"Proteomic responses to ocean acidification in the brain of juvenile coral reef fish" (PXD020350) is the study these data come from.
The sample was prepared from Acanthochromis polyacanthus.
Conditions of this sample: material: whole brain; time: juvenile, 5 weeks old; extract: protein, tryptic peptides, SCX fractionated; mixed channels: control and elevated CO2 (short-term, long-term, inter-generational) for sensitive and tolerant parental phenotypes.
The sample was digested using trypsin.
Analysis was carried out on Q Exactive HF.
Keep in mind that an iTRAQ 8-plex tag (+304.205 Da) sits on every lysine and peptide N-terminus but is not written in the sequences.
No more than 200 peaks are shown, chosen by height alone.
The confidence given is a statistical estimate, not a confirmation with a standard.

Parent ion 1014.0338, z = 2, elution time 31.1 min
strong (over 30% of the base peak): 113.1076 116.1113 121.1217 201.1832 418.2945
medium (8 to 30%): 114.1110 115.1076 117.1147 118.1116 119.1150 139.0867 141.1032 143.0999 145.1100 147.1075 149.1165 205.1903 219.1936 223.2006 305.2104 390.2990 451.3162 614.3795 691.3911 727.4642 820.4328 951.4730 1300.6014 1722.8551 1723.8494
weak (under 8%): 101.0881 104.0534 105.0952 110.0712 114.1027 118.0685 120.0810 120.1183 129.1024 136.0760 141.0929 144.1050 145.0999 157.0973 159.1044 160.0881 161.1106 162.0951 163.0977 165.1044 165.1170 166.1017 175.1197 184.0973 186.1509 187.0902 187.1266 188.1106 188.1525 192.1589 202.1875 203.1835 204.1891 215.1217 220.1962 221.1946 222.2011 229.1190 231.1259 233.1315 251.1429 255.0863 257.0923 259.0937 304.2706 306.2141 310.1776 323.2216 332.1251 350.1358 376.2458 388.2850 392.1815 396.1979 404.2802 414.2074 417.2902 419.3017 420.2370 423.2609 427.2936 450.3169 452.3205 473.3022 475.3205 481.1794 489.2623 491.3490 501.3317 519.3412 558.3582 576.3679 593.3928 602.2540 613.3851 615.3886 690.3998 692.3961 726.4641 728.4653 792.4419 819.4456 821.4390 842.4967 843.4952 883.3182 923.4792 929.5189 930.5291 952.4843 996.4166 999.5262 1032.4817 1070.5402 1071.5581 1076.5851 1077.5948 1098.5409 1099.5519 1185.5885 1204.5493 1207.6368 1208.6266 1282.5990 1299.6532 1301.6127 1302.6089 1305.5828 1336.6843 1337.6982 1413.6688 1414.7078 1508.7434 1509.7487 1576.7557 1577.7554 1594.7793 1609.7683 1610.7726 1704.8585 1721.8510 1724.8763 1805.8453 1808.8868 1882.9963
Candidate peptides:
* ITGDEMFSDIYK, 99%
Mods: only the fixed ones
Intensity explained: 66%
Cleavages seen: 11 of 11
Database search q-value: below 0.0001
Neutral mass: 2026.053 Da
Order taken from the database: none
Fragment annotation: 451.3162 y1 | 614.3795 y2 | 727.4642 y3 | 842.4967 y4 | 929.5189 y5 | 1076.5851 y6 | 1207.6368 y7 | 1336.6843 y8 | 1508.7434 y10 | 1609.7683 y11 | 418.2945 b1 | 519.3412 b2 | 576.3679 b3 | 691.3911 b4 | 820.4328 b5 | 951.4730 b6 | 1098.5409 b7 | 1185.5885 b8 | 1300.6014 b9 | 1413.6688 b10 | 1576.7557 b11 | 501.3317 b2-H2O | 558.3582 b3-H2O | 1282.5990 b9-H2O | 390.2990 a1 | 491.3490 a2 | 792.4419 a5 | 923.4792 a6 | 1070.5402 a7 | 332.1251 internal-FSD-H2O | 350.1358 internal-FSD | 392.1815 internal-DIY | 104.0534 immonium M | 136.0760 immonium Y | 305.2104 intact tag | 113.1076 reporter ion | 114.1027 reporter ion | 114.1110 reporter ion | 115.1076 reporter ion | 116.1113 reporter ion | 117.1147 reporter ion | 118.1116 reporter ion | 119.1150 reporter ion | 120.1183 reporter ion | 121.1217 reporter ion | 306.2141 intact tag isotope | 419.3017 b1 isotope | 452.3205 y1 isotope | 615.3886 y2 isotope | 692.3961 b4 isotope | 728.4653 y3 isotope | 821.4390 b5 isotope | 843.4952 y4 isotope | 930.5291 y5 isotope | 952.4843 b6 isotope | 1077.5948 y6 isotope | 1099.5519 b7 isotope | 1301.6127 b9 isotope | 1302.6089 b9 2nd isotope | 1337.6982 y8 isotope | 1509.7487 y10 isotope | 1577.7554 b11 isotope | 1610.7726 y11 isotope